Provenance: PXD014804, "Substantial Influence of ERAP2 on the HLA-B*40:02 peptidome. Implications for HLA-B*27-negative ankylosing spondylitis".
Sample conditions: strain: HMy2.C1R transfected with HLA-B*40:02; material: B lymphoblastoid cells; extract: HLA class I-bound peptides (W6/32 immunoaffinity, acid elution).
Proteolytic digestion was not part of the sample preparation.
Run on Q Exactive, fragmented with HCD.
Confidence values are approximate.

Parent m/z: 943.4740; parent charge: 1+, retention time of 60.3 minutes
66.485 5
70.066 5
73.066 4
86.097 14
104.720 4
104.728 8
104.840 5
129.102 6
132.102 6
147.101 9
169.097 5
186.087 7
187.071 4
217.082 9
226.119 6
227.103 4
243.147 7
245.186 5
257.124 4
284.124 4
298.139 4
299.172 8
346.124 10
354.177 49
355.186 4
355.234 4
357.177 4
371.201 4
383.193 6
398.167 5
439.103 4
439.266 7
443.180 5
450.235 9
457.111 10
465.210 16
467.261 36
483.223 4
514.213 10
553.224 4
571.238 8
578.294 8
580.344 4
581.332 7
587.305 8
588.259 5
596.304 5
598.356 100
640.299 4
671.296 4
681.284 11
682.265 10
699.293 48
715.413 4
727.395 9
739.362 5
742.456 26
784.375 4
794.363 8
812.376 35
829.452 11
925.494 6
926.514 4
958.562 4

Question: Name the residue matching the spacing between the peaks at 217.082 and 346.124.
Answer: Between the peaks lies a gap of 129.042, matching glutamate (E), for which the residue mass is 129.043.

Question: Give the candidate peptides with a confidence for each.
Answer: SEEPAGQIL
Assignment confidence: almost certain

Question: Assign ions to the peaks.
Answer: 598.356 [y6+], 354.177 [int PAGQ], 699.293 [b7+], 467.261 [int PAGQI], 812.376 [b8+], 86.097 [Imm-L/I], 681.284 [b7-H2O+], 514.213 [b5+], 682.265 [b7-NH3+], 346.124 [b3+], 217.082 [b2+], 727.395 [y7+], 571.238 [b6+], 794.363 [b8-H2O+], 299.172 [int GQI], 581.332 [y6-NH3+], 186.087 [int GQ], 226.119 [int PAG], 132.102 [y1+], 70.066 [Imm-P], 245.186 [y2+], 443.180 [b4+], 169.097 [int PA], 227.103 [int EP], 257.124 [int AGQ], 671.296 [a7+], 355.234 [y3-H2O+], 553.224 [b6-H2O+], 298.139 [int EPA]

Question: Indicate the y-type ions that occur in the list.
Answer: y1, y2, y6 and y7.

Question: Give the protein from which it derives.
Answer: Serine/arginine repetitive matrix protein 2 (SRRM2, Q9UQ35), residues 1245 to 1253.

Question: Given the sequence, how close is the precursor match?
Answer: The error is +1.0 ppm relative to the theoretical m/z of 943.4731.

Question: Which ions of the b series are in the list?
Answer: b2, b3, b4, b5, b6, b7 and b8.